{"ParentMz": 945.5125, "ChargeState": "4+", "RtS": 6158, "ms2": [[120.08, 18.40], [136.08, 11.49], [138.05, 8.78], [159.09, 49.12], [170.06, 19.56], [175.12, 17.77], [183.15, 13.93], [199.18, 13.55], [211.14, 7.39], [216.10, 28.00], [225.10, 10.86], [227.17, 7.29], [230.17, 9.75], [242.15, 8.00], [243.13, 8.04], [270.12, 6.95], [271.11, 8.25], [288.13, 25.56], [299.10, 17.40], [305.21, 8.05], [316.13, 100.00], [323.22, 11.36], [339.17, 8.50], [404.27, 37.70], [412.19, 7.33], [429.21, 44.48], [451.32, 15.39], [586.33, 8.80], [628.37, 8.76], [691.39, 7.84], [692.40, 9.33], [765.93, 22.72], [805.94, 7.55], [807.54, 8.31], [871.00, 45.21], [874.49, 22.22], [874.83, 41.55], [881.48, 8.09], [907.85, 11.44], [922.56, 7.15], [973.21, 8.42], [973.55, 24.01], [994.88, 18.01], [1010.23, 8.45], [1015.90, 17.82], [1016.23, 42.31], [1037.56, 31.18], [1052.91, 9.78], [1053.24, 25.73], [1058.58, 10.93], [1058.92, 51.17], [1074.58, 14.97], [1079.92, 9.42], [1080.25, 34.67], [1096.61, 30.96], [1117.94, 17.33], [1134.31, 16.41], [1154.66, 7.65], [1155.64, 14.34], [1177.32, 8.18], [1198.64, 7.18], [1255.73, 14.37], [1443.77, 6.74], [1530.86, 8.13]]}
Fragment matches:
120.08	Imm-F
136.08	Imm-Y
159.09	Imm-W
175.12	y1
183.15	PI-28 internal
199.18	LL-28 internal
211.14	PI internal
227.17	LL internal
242.15	LQ internal
243.13	EL internal
288.13	a2
305.21	cleaved tag
316.13	b2
404.27	y4^2
429.21	b3
628.37	y8^2
692.40	y9^2
765.93	y10^2
807.54	y4
871.00	y12^2
874.49	y20^3
874.83	y20^3 M+1
922.56	y5
1079.92	y25^3
1080.25	y25^3 M+1
1096.61	y16-18^2
1255.73	y8
1530.86	y10
ID: WELLQQM[Oxidation]NVGTRPINLEPIFQGYIDSLK[TMTpro]R (medium, 65%); or WELLQQMNVGTRP[Oxidation]INLEPIFQGYIDSLK[TMTpro]R (very low, 20%)
Species: Homo sapiens | Observed mass: 3778.021 Da

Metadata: Organism: Homo sapiens. Digestion enzyme: trypsin. Tandem mass spectra were obtained on Orbitrap Exploris 480 by means of HCD fragmentation.